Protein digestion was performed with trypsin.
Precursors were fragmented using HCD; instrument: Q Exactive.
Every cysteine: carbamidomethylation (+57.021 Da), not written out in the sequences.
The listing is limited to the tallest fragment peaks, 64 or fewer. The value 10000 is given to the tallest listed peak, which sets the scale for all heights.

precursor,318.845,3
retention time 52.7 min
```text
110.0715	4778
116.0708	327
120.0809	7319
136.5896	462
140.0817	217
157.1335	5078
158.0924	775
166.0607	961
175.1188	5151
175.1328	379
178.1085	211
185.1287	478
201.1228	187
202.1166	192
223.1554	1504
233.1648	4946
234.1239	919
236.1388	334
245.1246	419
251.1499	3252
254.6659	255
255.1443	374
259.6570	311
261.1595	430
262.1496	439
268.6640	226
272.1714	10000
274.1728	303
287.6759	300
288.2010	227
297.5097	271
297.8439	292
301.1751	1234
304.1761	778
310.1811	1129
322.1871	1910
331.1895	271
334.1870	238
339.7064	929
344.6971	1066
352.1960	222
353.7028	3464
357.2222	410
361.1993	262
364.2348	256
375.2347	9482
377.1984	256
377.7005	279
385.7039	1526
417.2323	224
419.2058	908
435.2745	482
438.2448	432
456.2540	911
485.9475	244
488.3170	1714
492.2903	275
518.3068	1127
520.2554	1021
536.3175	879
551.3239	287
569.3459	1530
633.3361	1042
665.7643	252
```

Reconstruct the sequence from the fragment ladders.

Precursor m/z = 318.845, charge = 3+, neutral mass = 953.513 Da.

The y series goes from the C-terminus, and its starting value is water plus a proton (19.018):
y1 175.1188: +156.1010 = R
y2 272.1714: +97.0526 = P
y3 419.2058: +147.0344 = M(+15.99)
y4 520.2554: +101.0496 = T
y5 633.3361: +113.0807 = L/I
Beyond the last y ion, up to the whole peptide (MH+): 321.18 = a gap, left open

From a start of one proton (1.007), the b ions read from the N-terminal end:
b2 185.1287: +184.1214 = a gap, perhaps A + L/I
b3 322.1871: +137.0584 = H
b4 435.2745: +113.0874 = L/I
b5 536.3175: +101.0430 = T
Step from the last b ion to MH+ less water: 400.19 = a gap, left open

Result: {184.1214}HLTM[+15.9949]PR, incomplete where a mass is shown. Leu and Ile weigh the same, so both are written L.

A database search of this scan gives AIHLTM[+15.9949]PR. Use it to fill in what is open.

Gap 184.1214 -> AI (184.121)
Peptide mass: 953.512 Da (calculated).

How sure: 99%
Matched peaks: 110.0715 (Imm-H) | 136.5896 (y2^2) | 157.1335 (a2) | 158.0924 (y1-17) | 175.1188 (y1) | 185.1287 (b2) | 223.1554 (int(IH-28)) | 251.1499 (int(IH)) | 255.1443 (y2-17) | 259.6570 (b5-18^2) | 268.6640 (b5^2) | 272.1714 (y2) | 297.5097 (precursor-64^3) | 297.8439 (precursor-64^3 M+1) | 304.1761 (b3-18) | 322.1871 (b3) | 334.1870 (int(HLT-18)) | 352.1960 (int(HLT)) | 353.7028 (y6-64^2) | 364.2348 (int(IHL)) | 385.7039 (y6^2) | 419.2058 (y3) | 435.2745 (b4) | 456.2540 (y4-64) | 518.3068 (b5-18) | 520.2554 (y4) | 536.3175 (b5) | 633.3361 (y5)